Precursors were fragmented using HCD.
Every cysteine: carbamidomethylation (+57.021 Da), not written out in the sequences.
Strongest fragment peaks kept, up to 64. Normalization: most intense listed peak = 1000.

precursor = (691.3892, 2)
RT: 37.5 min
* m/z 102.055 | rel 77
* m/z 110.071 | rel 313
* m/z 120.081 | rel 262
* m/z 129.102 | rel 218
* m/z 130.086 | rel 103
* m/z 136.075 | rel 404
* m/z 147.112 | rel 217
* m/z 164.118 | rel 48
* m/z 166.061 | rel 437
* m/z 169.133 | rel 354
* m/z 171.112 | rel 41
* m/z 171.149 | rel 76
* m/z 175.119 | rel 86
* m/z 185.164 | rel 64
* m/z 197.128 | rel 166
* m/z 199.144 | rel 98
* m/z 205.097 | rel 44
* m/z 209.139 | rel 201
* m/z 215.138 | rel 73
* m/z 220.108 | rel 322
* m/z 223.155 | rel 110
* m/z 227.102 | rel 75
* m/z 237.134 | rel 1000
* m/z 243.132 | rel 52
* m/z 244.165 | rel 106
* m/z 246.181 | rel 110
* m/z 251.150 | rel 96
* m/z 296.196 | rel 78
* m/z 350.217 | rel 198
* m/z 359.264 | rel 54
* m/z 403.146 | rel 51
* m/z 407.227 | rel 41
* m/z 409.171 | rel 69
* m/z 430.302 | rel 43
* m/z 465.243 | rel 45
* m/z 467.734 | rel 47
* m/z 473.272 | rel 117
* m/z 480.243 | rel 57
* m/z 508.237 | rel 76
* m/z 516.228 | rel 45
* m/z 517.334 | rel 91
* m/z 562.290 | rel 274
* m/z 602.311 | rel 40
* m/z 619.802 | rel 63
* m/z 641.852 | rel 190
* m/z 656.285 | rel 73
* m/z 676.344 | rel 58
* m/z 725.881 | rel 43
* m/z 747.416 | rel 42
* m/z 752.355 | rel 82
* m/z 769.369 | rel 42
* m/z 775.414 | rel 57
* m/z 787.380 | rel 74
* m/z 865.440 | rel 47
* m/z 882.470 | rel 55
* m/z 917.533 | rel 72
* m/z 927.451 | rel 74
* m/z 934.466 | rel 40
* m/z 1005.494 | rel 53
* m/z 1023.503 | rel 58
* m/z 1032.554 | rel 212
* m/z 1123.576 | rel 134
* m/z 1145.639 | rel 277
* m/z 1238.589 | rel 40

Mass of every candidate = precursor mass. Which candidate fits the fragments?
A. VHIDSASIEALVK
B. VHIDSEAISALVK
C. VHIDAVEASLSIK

VHIDSEAISALVK, choice B. b and y ions matched in the spectrum: 12 for A, 15 for B and 9 for C.

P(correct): 0.99
Marked peaks:
y1: 147.112
y2: 246.181
y3: 359.264
y4: 430.302
y5: 517.334
y9: 917.533
y10: 1032.554
y11: 1145.639
y12^2+: 641.852
b2: 237.134
b3: 350.217
b4: 465.243
b7: 752.355
b8: 865.440
b10: 1023.503
y1-H2O: 129.102
y1-NH3: 130.086
b9-H2O: 934.466
b9-H2O^2+: 467.734
b10-H2O: 1005.494
a2: 209.139
internal HI-CO: 223.155
internal HI: 251.150
internal DSEA: 403.146
imm. E: 102.055
imm. H: 110.071